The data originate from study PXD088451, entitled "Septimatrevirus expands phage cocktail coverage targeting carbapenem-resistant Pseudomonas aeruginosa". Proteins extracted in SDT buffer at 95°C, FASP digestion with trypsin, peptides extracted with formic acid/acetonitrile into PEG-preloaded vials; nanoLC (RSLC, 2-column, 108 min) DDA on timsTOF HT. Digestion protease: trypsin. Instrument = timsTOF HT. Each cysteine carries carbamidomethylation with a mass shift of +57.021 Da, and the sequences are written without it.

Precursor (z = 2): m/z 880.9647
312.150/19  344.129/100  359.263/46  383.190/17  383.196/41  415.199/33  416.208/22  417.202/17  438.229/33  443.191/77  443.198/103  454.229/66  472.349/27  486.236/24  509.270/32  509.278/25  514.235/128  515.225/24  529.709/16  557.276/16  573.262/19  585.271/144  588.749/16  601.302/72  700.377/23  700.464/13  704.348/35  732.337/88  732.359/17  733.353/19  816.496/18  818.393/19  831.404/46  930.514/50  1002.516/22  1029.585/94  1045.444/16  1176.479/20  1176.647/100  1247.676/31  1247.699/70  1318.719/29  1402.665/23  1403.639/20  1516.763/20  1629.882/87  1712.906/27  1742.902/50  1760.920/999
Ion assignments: y3 359.26, y4 472.35, y6 700.46, y8 930.51, y9 1029.59, y10 1176.65, y11 1247.70, y12 1318.72, y15 1629.88, b3 344.13, b4 443.20, b5 514.24, b6 585.27, b7 732.34, b8 831.40, b11 1176.48, b13 1402.67, a4 415.20, a5 486.24, a6 557.28, a7 704.35, parent 1760.92, int. PDVA 383.20, int. PDVAA 454.23, int. PDVAAF 601.30
Putative peptide: MPDVAAFVDDDILIVK
Certainty: confident, 99%
Modified residues: none | Elemental formula: C80H129N17O25S | Calculated mass: 1759.9066 Da | Share of listed intensity explained: 80% | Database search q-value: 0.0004 | Protein match: Phage protein (A0A6M4B7D8) | Residues: 188-203 | Measured neutral mass: 1759.915 Da | Stretches of unproven order: P2-D3, I14-K16